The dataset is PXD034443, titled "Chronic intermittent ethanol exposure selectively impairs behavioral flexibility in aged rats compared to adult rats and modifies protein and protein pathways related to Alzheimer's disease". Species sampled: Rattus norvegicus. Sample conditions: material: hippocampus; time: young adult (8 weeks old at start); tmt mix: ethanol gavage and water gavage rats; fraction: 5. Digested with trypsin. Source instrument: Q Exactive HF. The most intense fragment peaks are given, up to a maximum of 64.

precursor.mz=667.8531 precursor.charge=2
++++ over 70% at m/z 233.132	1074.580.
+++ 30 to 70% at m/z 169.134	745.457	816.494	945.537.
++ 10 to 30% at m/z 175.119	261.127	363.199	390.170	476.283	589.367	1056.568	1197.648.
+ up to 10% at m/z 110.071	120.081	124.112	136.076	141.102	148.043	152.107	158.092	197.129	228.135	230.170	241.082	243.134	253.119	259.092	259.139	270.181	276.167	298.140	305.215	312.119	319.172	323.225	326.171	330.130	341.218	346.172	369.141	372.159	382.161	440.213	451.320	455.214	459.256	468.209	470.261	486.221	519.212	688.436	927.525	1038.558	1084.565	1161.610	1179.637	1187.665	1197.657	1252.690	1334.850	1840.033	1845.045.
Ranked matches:
1. M[Oxidation]IEEAGVIISTR	very strong, 99%
Calculated monoisotopic mass: 1333.6912 Da | Intensity explained: 77% | Bonds covered: 11 of 11 | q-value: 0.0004 | From protein: Cytosolic acyl coenzyme A thioester hydrolase (Acot7, Q64559) | Position in protein: 80-91
Assignments: 158.092 is y1-NH3+ | 175.119 is y1+ | 197.129 is b2-CH4SO+ | 228.135 is int AGV | 233.132 is a2+ | 241.082 is int EE-H2O | 243.134 is int IE | 259.092 is int EE | 259.139 is y2-NH3+ | 261.127 is b2+ | 270.181 is int GVI | 276.167 is y2+ | 312.119 is int EEA-H2O | 326.171 is b3-CH4SO+ | 330.130 is int EEA | 341.218 is int AGVI | 346.172 is y3-NH3+ | 363.199 is y3+ | 372.159 is b3-H2O+ | 390.170 is b3+ | 455.214 is b4-CH4SO+ | 459.256 is y4-NH3+ | 476.283 is y4+ | 519.212 is b4+ | 589.367 is y5+ | 688.436 is y6+ | 745.457 is y7+ | 816.494 is y8+ | 927.525 is y9-H2O+ | 945.537 is y9+ | 1056.568 is y10-H2O+ | 1074.580 is y10+ | 1187.665 is y11+